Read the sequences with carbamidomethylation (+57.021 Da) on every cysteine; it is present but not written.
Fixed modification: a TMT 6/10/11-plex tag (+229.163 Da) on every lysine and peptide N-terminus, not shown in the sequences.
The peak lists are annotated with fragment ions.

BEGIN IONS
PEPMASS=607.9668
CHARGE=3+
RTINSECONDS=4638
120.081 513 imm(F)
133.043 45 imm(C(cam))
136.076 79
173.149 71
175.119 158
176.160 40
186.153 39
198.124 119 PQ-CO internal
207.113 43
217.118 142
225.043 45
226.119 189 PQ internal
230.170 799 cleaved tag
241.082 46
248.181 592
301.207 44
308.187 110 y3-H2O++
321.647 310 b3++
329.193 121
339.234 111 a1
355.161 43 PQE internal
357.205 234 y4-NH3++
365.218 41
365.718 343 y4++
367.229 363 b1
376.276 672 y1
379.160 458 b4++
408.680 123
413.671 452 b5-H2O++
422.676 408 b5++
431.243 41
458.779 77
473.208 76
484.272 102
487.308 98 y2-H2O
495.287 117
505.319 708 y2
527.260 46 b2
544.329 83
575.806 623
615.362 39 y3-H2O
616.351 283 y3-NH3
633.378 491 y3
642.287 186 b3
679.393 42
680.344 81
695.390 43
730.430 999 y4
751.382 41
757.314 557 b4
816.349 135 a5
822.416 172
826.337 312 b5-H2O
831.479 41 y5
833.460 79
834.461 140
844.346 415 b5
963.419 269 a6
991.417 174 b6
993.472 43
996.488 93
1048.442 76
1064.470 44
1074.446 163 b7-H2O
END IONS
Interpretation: HCDDSFTPQEK, probability 99%
PTMs: only the fixed ones
Calculated monoisotopic mass: 1820.8769 Da
Explained intensity: 74%
Bond coverage: 10 of 10
Protein: Oxygen-dependent coproporphyrinogen-III oxidase, mitochondrial (CPOX, P36551)
Position in protein: 372-382
Organism: Homo sapiens
Neutral mass: 1820.879 Da

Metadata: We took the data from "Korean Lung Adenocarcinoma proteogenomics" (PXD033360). Sample origin: Homo sapiens. Sample details: material: lung tissue; clinical group: never-smoker lung adenocarcinoma without EGFR or ALK alteration; extract: tryptic peptides, high-pH reversed-phase fraction, global proteome; fraction: 12. Proteins were cut into peptides with trypsin. Tandem mass spectra were obtained on Q Exactive by means of HCD fragmentation.